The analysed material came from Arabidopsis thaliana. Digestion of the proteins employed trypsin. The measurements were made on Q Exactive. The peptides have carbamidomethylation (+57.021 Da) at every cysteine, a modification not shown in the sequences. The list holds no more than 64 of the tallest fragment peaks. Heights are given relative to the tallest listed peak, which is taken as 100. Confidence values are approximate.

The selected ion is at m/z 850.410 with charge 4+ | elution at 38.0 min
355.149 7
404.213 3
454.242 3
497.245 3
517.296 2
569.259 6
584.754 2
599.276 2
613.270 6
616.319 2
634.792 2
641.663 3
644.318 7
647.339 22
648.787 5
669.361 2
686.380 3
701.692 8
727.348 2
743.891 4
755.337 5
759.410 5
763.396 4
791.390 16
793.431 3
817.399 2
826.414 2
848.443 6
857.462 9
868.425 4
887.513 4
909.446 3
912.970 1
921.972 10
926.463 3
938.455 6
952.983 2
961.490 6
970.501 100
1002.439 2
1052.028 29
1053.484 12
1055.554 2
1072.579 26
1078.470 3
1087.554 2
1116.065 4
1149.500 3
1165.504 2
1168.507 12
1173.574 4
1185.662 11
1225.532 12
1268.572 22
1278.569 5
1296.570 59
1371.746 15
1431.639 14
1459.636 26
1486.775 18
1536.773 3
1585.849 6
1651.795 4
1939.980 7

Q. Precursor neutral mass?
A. First m/z − 1.00728, then × 4: 3397.611 Da.

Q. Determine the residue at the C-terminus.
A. K (lysine).

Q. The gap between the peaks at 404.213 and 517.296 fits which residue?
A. Peak-to-peak difference 113.083; matches leucine or isoleucine (L/I), residue mass 113.084.

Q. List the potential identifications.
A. GGRPEFFFDDGAYPEQVDWIGQKNQIDAAK (prob. 99%)

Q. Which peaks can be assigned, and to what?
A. 404.213 is y4; 497.245 is b5; 517.296 is y5; 569.259 is internal PEQVD; 584.754 is b10(2+); 613.270 is b11(2+); 616.319 is a6; 644.318 is b6; 647.339 is y17(3+); 648.787 is b12(2+); 686.380 is y12(2+); 701.692 is y18(3+); 743.891 is y13(2+); 755.337 is internal PEQVDW; 759.410 is y7; 763.396 is a7; 791.390 is b7; 793.431 is y14(2+); 848.443 is y15-18(2+); 857.462 is y15(2+); 912.970 is y16-18(2+); 921.972 is y16(2+); 938.455 is b8; 961.490 is y17-18(2+); 970.501 is y17(2+); 1052.028 is y18(2+); 1053.484 is b9; 1055.554 is y10-17; 1072.579 is y10; 1087.554 is y19(2+); 1116.065 is y20(2+); 1168.507 is b10; 1173.574 is y21(2+); 1185.662 is y11; 1225.532 is b11; 1268.572 is a12; 1278.569 is b12-18; 1296.570 is b12; 1371.746 is y12; 1431.639 is a13; 1459.636 is b13; 1486.775 is y13; 1585.849 is y14; 1939.980 is y17

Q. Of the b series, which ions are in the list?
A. b5, b6, b7, b8, b9, b10, b11, b12 and b13.